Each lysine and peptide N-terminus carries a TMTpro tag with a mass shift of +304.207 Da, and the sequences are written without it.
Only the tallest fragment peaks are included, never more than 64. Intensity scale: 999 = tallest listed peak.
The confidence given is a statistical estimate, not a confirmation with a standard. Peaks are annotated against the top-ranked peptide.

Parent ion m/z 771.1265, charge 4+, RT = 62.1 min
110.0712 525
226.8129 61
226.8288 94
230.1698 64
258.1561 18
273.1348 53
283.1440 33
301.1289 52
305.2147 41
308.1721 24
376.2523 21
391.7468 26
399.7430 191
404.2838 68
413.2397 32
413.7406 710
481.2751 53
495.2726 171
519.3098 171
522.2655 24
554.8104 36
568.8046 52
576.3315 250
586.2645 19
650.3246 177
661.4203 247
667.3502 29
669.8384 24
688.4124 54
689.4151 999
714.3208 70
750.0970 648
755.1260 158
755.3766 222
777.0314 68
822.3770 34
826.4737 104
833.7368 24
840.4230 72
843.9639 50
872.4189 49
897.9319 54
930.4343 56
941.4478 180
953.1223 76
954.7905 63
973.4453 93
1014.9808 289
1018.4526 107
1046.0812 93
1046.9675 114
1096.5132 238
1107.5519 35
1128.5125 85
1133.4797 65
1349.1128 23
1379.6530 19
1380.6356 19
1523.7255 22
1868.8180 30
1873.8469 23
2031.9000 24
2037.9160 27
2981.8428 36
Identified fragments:
- 110.0712: immonium H
- 258.1561: y2-64
- 273.1348: internal HY-28
- 301.1289: internal HY
- 305.2147: whole tag
- 308.1721: internal GLH
- 404.2838: b1
- 413.7406: b5^2
- 495.2726: b6^2
- 519.3098: b2
- 522.2655: y4-64
- 568.8046: b7^2
- 576.3315: b3
- 586.2645: y4
- 650.3246: y5-64
- 661.4203: a4
- 667.3502: b12^3
- 669.8384: b9^2
- 689.4151: b4
- 714.3208: y5
- 755.1260: prec-64^4
- 755.3766: prec-64^4 13C
- 826.4737: b5
- 840.4230: y12-64^2
- 872.4189: y12^2
- 941.4478: y14-64^2
- 973.4453: y14^2
- 1018.4526: y9-64
- 1096.5132: y16-64^2
- 1128.5125: y16^2
- 1133.4797: y10-64
Peptide call: VDGLHYFSDNKDVDGD[Dehydrated]QTYM[Oxidation]R
ID confidence: 40%
Next best: VDGLHYFSDNKD[Dehydrated]VDGDQTYM[Oxidation]R (25%); VDGLHYFSDNKDVD[Dehydrated]GDQTYM[Oxidation]R (25%); none of these (10%)
Observed mass: 3080.477 Da

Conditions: enzyme=trypsin. MS instrument: Orbitrap Fusion Lumos.